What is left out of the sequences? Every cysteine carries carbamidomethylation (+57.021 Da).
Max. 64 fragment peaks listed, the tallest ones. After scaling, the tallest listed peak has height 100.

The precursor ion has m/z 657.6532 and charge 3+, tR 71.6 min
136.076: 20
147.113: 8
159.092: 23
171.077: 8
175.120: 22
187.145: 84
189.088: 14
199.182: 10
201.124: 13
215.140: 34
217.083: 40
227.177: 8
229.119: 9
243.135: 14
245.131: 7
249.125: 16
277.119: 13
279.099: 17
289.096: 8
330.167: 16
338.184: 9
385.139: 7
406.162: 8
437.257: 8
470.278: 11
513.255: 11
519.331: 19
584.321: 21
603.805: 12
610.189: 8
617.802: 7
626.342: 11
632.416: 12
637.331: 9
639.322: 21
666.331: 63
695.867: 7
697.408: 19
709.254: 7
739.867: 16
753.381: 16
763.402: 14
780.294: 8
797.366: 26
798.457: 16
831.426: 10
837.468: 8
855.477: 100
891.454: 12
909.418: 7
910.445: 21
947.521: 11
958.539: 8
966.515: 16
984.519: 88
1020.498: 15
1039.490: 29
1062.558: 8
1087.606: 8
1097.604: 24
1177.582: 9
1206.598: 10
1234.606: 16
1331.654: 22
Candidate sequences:
* TLYDFPGN(deam)DAEDLPFKK 0.98
PTMs: deamidation on N8 | Molecular formula: C91H131N19O30 | Calculated mass: 1969.9309 Da | Share of listed intensity explained: 29% | Protein match: Crk-like protein (CRKL, P46109) | Taxon: Homo sapiens | Observed mass: 1969.938 Da
Interpreted peaks:
ion	m/z
y1+	147.113
y4+	519.331
y5+	632.416
y8+	947.521
y9+	1062.558
y10+	1177.582
y11+	1234.606
y11++	617.802
y12+	1331.654
y12++	666.331
y13++	739.867
b2+	215.140
a2+	187.145
internal PGN(deam)D	385.139
imm Y	136.076

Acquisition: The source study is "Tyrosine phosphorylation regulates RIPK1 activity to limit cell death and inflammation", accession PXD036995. The biological source of the sample is Homo sapiens. Conditions of this sample: strain: HEK293T; material: cells; genotype: overexpression of Flag-tagged human RIPK1; treatment: anti-Flag pull-down of Flag-RIPK1; extract: anti-Flag immunoprecipitate, in-gel tryptic digest. The digest was prepared with trypsin. Spectra from Orbitrap Fusion, fragmentation method HCD.